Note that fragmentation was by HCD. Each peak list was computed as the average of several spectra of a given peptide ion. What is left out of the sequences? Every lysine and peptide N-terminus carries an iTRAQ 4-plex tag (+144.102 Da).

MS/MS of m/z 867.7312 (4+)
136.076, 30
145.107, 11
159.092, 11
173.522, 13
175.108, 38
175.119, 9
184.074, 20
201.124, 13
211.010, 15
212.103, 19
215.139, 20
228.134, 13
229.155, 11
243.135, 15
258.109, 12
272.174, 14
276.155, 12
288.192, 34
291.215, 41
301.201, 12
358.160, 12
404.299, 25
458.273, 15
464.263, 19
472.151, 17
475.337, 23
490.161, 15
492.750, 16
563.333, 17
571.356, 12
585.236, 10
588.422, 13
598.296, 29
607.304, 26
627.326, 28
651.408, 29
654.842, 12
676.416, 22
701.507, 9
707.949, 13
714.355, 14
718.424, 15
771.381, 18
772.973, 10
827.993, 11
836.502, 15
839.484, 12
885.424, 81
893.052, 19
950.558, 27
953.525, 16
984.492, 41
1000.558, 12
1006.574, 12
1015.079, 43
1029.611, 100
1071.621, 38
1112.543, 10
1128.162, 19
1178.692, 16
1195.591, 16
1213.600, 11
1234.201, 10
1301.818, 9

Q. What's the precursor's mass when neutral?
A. Subtract 1.00728 from the m/z and multiply the result by 4: 3466.896 Da.

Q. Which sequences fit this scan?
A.
- VGYYSGNVQTLLEDIQELKPTLFISVPR: 99%

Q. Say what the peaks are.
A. 175.119: y1, 272.174: y2, 458.273: y4, 571.356: y5, 718.424: y6, 1029.611: y9, 1301.818: y10, 651.408: y10++, 707.949: y11++, 836.502: y13++, 893.052: y14++, 950.558: y15++, 1015.079: y16++, 1071.621: y17++, 1128.162: y18++, 1178.692: y19++, 301.201: b2, 464.263: b3, 627.326: b4, 714.355: b5, 771.381: b6, 885.424: b7, 984.492: b8, 1112.543: b9, 1213.600: b10, 827.993: y13-NH3++, 1006.574: y16-NH3++, 1234.201: y20-NH3++, 1195.591: b10-H2O, 201.124: int IS, 215.139: int TL, 228.134: int VQ, 243.135: int LE, 258.109: int QE, 358.160: int LED, 136.076: immonium Y, 145.107: cleaved tag

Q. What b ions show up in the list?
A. b2, b3, b4, b5, b6, b7, b8, b9 and b10.

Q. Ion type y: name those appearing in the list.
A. y1, y2, y4, y5, y6, y9, y10, y11, y13, y14, y15, y16, y17, y18 and y19.

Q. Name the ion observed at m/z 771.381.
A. The peak at m/z 771.381 is b6: the first 6 residues (VGYYSG), charge 1+.